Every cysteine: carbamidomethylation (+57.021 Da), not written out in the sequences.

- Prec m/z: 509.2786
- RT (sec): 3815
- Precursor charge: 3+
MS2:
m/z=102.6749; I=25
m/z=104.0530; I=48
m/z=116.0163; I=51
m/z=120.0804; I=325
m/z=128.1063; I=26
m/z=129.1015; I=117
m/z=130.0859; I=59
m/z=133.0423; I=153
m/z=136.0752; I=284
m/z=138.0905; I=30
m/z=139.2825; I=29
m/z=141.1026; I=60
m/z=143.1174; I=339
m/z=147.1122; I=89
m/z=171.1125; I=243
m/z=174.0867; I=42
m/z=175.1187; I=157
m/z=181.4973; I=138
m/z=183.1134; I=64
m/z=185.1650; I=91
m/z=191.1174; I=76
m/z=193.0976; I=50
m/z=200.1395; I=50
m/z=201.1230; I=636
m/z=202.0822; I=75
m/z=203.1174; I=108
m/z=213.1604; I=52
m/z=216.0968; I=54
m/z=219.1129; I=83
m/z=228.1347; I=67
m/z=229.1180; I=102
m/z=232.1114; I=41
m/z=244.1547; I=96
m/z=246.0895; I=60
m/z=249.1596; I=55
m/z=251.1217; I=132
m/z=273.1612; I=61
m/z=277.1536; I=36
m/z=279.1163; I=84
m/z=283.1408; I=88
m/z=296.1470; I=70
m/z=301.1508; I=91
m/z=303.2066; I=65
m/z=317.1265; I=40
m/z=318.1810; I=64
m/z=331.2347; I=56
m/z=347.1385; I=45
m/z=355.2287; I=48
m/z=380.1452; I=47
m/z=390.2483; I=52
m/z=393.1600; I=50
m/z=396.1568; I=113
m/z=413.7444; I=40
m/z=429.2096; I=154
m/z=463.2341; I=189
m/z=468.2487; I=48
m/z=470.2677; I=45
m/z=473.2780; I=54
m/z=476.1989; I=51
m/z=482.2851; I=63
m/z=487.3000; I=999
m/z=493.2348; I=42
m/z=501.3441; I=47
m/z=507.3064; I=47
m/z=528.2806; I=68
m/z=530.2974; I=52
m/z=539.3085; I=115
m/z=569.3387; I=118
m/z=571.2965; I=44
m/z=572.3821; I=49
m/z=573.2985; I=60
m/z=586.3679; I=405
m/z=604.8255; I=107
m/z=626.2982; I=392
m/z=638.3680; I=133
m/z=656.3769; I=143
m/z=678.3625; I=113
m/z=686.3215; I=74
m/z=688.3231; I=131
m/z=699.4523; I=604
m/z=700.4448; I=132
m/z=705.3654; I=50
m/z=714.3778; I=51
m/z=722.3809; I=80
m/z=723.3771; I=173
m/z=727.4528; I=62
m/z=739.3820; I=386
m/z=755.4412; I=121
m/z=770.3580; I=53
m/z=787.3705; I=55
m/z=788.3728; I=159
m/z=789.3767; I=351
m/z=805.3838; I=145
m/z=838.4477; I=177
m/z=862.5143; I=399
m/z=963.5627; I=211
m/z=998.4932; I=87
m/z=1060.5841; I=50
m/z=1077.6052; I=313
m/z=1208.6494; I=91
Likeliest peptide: VAFMNTYLVPSKR
Assignment confidence: very strong
Also possible: none close
Elemental formula: C70H112N18O18S | Intensity explained: 49% | Taxon: Toxoplasma gondii | Order taken from the database: V1-A2, S11-K12
Interpreted peaks:
| m/z | ion |
|---|---|
| 175.1187 | y1 |
| 390.2483 | y3 |
| 487.3000 | y4 |
| 244.1547 | y4(2+) |
| 586.3679 | y5 |
| 699.4523 | y6 |
| 862.5143 | y7 |
| 963.5627 | y8 |
| 482.2851 | y8(2+) |
| 1077.6052 | y9 |
| 539.3085 | y9(2+) |
| 1208.6494 | y10 |
| 604.8255 | y10(2+) |
| 678.3625 | y11(2+) |
| 171.1125 | b2 |
| 318.1810 | b3 |
| 470.2677 | y4-17 |
| 569.3387 | y5-17 |
| 473.2780 | y8-18(2+) |
| 1060.5841 | y9-17 |
| 530.2974 | y9-18(2+) |
| 705.3654 | y12-17(2+) |
| 143.1174 | a2 |
| 185.1650 | internal LV-28 |
| 191.1174 | internal AF-28 |
| 213.1604 | internal LV |
| 216.0968 | internal NT |
| 219.1129 | internal AF |
| 246.0895 | internal MN |
| 249.1596 | internal YL-28 |
| 251.1217 | internal FM-28 |
| 277.1536 | internal YL |
| 279.1163 | internal FM |
| 347.1385 | internal MNT |
| 393.1600 | internal FMN |
| 104.0530 | M immonium |
| 120.0804 | F immonium |
| 136.0752 | Y immonium |

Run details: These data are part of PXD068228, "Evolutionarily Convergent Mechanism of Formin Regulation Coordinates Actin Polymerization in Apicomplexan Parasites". In terms of species, the sample is from Toxoplasma gondii ME49. Recorded for this sample: strain: ME49; extract: in-gel tryptic digest. The proteins had been digested by trypsin. Note that the instrument was Orbitrap Eclipse.